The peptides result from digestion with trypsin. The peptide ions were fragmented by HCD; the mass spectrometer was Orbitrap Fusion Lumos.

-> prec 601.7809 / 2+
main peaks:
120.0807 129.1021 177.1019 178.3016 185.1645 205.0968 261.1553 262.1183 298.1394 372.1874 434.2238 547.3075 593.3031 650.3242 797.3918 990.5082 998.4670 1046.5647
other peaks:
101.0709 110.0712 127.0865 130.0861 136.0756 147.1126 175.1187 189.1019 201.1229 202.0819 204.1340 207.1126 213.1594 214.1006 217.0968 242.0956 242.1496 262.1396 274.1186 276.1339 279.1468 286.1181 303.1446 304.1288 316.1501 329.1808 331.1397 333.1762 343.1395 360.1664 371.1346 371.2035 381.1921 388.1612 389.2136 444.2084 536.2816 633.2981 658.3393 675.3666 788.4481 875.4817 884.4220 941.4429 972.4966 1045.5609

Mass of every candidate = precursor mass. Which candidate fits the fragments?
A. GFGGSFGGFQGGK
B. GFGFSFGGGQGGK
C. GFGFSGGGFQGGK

(A)
Match counts for b and y ions: 13 for A, 8 for B and 11 for C.

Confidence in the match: 99%
What each peak is: 101.0709 [imm Q], 120.0807 [imm F], 129.1021 [y1-H2O], 130.0861 [y1-NH3], 147.1126 [y1], 177.1019 [a2], 202.0819 [internal GGS], 204.1340 [y2], 205.0968 [b2], 261.1553 [y3], 262.1183 [b3], 276.1339 [internal FQ], 371.2035 [y4-H2O], 372.1874 [y4-NH3], 388.1612 [b5-H2O], 389.2136 [y4], 536.2816 [y5], 593.3031 [y6], 633.2981 [y7-NH3], 650.3242 [y7], 797.3918 [y8], 884.4220 [y9], 941.4429 [y10], 998.4670 [y11]